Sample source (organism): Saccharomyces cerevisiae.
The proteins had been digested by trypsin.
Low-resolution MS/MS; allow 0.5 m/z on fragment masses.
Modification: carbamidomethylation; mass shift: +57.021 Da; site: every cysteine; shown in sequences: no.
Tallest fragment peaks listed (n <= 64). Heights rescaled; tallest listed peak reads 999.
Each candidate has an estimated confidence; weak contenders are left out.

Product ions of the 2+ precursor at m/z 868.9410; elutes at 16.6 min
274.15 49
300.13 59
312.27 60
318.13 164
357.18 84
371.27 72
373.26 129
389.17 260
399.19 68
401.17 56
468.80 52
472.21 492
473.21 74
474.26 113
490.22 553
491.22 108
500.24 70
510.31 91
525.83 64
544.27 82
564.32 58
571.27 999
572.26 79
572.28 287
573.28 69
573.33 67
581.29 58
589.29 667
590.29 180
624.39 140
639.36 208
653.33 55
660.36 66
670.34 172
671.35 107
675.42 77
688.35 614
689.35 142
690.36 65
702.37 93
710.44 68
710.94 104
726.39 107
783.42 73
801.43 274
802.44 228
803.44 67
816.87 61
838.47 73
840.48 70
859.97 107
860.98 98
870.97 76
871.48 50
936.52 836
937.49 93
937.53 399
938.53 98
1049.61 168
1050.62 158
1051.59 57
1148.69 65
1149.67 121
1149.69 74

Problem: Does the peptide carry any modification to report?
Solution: Nope.

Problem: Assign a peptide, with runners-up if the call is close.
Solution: DSDATVVLPLSEHTPR
Chance of being right: 0.99

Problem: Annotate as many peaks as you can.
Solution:
b3-18	300.13
b3	318.13
b4-18	371.27
y3	373.26
b4	389.17
y8(2+)	468.80
b5-18	472.21
b5	490.22
b5 iso1	491.22
y4	510.31
b6-18	571.27
b6	589.29
b6 iso1	590.29
y11(2+)	624.39
y5	639.36
a7	660.36
b7-18	670.34
b7	688.35
b7 iso1	689.35
y13(2+)	710.44
y6	726.39
b8-18	783.42
b8	801.43
precursor-18(2+)	859.97
y8	936.52
y8 iso1	937.49
y9	1049.61
y10	1148.69

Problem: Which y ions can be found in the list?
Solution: y3, y4, y5, y6, y8, y9, y10, y11 and y13.

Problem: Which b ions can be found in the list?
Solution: b3, b4, b5, b6, b7 and b8.

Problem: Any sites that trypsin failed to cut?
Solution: Missed sites: 0.

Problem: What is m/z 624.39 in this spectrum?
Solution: m/z 624.39 is assigned as y11(2+), that is, the last 11 residues (VVLPLSEHTPR), charge 2+.